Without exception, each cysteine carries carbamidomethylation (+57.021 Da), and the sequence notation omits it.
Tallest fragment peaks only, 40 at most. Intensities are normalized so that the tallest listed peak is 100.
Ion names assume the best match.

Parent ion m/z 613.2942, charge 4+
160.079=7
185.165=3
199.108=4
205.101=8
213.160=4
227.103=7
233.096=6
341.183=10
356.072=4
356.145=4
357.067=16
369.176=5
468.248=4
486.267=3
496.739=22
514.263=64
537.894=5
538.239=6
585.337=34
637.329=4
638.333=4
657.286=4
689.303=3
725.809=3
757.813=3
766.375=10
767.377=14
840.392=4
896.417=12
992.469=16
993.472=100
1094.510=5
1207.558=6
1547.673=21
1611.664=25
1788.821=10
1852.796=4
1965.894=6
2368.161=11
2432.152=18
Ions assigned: y8 840.392 | y14^2 757.813 | y15 +P 1611.664 | y15^3 537.894 | y17 +LQ 1852.796 | y18 +L 1965.894 | y14-CH4SO^2 725.809 | y15-CH4SO 1547.673 | y17-CH4SO 1788.821 | b4-NH3 369.176 | b5-NH3 468.248 | b21-NH3^2 1094.510
Peptide matches:
  QSGIVLLQPHGM[Oxidation]EGM[Oxidation]GPEHSSAR - low, 60%
Neutral mass: 2449.148 Da

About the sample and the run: Species in the dataset: Spodoptera frugiperda and Trichoplusia ni. Experimental condition: strain: High Five; material: cells; extract: tryptic peptides, high pH reversed-phase prefractionated; method: MaxQuant Andromeda peak list, HCD FTMS. Digestion of the proteins employed trypsin. Where isotope peaks gave a fragment's charge, it was converted to its singly charged m/z.